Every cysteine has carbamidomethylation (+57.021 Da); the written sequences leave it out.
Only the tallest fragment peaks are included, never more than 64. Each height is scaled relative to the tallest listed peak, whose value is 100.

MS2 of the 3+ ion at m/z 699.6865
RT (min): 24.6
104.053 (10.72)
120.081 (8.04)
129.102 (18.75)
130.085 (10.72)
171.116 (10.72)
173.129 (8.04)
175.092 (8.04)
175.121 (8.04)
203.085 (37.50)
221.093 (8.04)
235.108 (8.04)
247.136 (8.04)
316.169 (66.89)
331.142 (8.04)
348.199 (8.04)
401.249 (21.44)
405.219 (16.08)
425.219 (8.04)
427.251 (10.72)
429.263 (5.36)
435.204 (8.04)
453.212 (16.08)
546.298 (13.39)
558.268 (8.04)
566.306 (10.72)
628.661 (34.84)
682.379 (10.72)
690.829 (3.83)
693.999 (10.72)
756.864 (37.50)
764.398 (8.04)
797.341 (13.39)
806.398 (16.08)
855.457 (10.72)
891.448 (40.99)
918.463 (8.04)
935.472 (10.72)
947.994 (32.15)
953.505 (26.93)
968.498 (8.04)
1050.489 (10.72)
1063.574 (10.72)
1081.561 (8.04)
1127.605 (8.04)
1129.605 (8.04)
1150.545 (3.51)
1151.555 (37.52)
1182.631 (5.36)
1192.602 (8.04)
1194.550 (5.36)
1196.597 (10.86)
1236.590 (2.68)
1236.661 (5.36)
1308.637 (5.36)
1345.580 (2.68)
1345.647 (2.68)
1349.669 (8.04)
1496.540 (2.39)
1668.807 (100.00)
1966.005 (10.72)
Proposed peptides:
#1 MALIGVGCVDHDALVAQAEK | highly likely
Monoisotopic mass: 2096.0394 Da | Precursor error: -0.8 ppm | Bond coverage: 9 of 19 | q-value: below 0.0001 | Observed mass: 2096.038 Da | Residues whose order the peaks leave open: G7-V9, H11-V15, A16-K20
Interpreted peaks: y5+ = 546.298 | y10+ = 1081.561 | y11+ = 1196.597 | y14++ = 756.864 | y15++ = 806.398 | y16+ = 1668.807 | y17++ = 891.448 | y18++ = 947.994 | y19+ = 1966.005 | b2+ = 203.085 | b3+ = 316.169 | y1-H2O+ = 129.102 | y1-NH3+ = 130.085 | y10-H2O+ = 1063.574 | a2+ = 175.092 | imm M = 104.053

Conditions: The sample: organism: Schwanniomyces etchellsii; strain: CECT 11406; material: yeast cells. The digestion used trypsin. The data come from TripleTOF 6600+.